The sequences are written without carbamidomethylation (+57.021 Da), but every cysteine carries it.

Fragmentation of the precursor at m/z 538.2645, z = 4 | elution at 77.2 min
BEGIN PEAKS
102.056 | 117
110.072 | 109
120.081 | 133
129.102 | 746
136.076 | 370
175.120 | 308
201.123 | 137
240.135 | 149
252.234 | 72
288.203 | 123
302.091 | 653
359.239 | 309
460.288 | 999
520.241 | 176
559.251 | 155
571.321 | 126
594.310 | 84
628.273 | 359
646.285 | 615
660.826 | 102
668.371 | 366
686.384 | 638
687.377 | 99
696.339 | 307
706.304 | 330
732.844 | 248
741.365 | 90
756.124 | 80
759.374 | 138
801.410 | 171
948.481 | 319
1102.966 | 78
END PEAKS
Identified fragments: 175.120 -> y_1 +R | 288.203 -> y_2 +L | 359.239 -> y_3 +A | 460.288 -> y_4 +T | 686.384 -> y_6 +PE | 801.410 -> y_7 +D | 948.481 -> y_8 +F | 660.826 -> y_11++ +DEK | 696.339 -> y_12++ +A | 559.251 -> b_4 | 646.285 -> b_5 +S | 759.374 -> b_6 +I | 732.844 -> b_12++ | 571.321 -> y_5-H2O | 668.371 -> y_6-H2O | 594.310 -> y_10-H2O++ | 628.273 -> b_5-H2O | 741.365 -> b_6-H2O | 201.123 -> int SI | 520.241 -> int DEKF | 102.056 -> immonium E | 120.081 -> immonium F
Plausible peptides:
* KWEDSIADEKFDPETALR - 99%
PTMs: none
Formula: C95H144N24O33
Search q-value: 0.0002
Observed mass: 2149.029 Da
Residues whose order the peaks leave open: K1-D4, D8-K10, P13-E14

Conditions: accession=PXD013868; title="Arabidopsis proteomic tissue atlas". Origin (species): Arabidopsis thaliana. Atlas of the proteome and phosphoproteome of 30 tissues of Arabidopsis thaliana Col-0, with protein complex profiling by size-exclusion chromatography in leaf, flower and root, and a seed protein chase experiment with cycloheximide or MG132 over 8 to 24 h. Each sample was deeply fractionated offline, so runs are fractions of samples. The sample: strain: Columbia-0; genotype: wild type. For digestion, trypsin was used. Instrument: Q Exactive HF; fragmentation: HCD.